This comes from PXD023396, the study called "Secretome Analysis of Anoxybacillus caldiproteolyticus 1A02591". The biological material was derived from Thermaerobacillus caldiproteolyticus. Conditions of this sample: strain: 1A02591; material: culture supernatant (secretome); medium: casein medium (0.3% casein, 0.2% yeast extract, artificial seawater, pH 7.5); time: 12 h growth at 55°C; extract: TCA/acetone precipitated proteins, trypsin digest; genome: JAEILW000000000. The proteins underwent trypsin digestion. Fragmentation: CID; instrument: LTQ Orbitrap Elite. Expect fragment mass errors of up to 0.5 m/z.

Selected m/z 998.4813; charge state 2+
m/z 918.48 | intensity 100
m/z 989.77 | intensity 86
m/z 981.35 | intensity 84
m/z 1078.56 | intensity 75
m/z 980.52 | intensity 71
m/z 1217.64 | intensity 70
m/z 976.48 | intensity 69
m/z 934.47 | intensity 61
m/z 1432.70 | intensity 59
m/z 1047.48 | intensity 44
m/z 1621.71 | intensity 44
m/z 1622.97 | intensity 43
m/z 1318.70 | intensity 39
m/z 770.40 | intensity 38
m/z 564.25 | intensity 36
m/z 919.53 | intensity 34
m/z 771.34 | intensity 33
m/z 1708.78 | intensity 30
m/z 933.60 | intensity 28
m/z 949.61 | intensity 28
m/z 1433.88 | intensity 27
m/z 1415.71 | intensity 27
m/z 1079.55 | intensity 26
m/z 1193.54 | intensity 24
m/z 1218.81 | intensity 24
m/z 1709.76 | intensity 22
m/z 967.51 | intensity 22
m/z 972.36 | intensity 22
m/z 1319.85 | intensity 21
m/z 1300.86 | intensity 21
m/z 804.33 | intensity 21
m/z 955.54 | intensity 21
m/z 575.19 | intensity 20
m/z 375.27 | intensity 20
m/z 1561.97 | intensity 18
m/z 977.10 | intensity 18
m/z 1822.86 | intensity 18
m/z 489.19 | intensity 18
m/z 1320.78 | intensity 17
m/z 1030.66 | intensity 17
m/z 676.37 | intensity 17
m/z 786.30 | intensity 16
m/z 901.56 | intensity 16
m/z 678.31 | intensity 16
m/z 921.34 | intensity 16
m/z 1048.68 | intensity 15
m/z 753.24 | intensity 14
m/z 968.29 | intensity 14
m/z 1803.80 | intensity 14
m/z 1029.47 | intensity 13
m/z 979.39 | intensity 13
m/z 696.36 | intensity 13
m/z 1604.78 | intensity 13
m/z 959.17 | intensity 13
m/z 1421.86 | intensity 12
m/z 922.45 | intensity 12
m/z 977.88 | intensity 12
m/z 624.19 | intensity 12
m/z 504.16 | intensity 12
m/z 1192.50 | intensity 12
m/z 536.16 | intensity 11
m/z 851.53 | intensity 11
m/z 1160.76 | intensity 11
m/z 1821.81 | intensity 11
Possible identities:
1) MRFENTGIENQTAELSR - 99%
Modifications: none
Elemental formula: C82H134N26O30S
Precursor mass error: +0.0 ppm
Explained intensity: 54%
Bonds covered: 12 of 16
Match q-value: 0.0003
Taxon: Thermaerobacillus caldiproteolyticus
Order not shown by the fragments: M1-R2, F3-E4, G7-I8, L15-S16
Peak assignments: y3 = 375.27, y4 = 504.16, y5 = 575.19, y6 = 676.37, y7 = 804.33, y8 = 918.48, y9 = 1047.48, y11 = 1217.64, y12 = 1318.70, y13 = 1432.70, y15 = 1708.78, b4 = 564.25, b5 = 678.31, b8 = 949.61, b9 = 1078.56, b10 = 1192.50, b14 = 1621.71, b16 = 1821.81, y9-H2O = 1029.47, y13-NH3 = 1415.71, b14-NH3 = 1604.78, b16-H2O = 1803.80, parent-H2O++ = 989.77, y8 iso1 = 919.53, y9 iso1 = 1048.68, b9 iso1 = 1079.55, y11 iso1 = 1218.81, y12 iso1 = 1319.85, y13 iso1 = 1433.88, y15 iso1 = 1709.76